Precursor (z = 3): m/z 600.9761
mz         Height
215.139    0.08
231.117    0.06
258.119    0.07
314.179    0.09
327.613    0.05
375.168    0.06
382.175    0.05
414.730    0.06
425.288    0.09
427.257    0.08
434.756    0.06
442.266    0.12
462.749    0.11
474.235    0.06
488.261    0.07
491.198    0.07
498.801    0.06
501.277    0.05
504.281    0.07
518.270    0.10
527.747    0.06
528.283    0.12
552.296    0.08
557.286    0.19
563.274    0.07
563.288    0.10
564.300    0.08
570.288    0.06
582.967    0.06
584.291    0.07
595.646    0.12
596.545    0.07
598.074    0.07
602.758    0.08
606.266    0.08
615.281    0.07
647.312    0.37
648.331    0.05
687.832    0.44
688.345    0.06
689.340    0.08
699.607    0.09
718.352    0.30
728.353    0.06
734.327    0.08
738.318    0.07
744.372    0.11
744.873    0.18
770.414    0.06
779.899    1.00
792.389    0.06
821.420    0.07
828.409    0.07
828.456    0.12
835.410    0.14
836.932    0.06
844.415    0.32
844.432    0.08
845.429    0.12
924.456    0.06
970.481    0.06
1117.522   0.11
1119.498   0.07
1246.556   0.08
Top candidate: LEALKEGGGS(fo)LAEYHAK
How sure: probable, 85%
Other contenders: none of these - outside chance, 15%
Modified residues: formylation on S10 | Theoretical neutral mass: 1799.9054 Da | Intensity explained: 50% | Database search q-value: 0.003 | Measured neutral mass: 1799.906 Da | Order not shown by the fragments: G7-S10, Y14-H15, A16-K17
Peak labels: a2 (215.139); b4 (427.257); int(EALK) (442.266); y4 (518.270); y12-17^2 (615.281); y5 (647.312); y13^2 (687.832); y6 (718.352); y14^2 (744.372); y14^2 iso1 (744.873); y15^2 (779.899); b15^2 (792.389); y16-18^2 (835.410); y16^2 (844.415); b10 (970.481); y11 (1117.522); y12 (1246.556)

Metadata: The sample material stems from Bos taurus. The sample: material: feces; setting: rewilded free-ranging herd, forest and coastal foraging; extract: microbial cell protein, in-gel tryptic digest. Protease used: trypsin. Instrument = timsTOF Pro.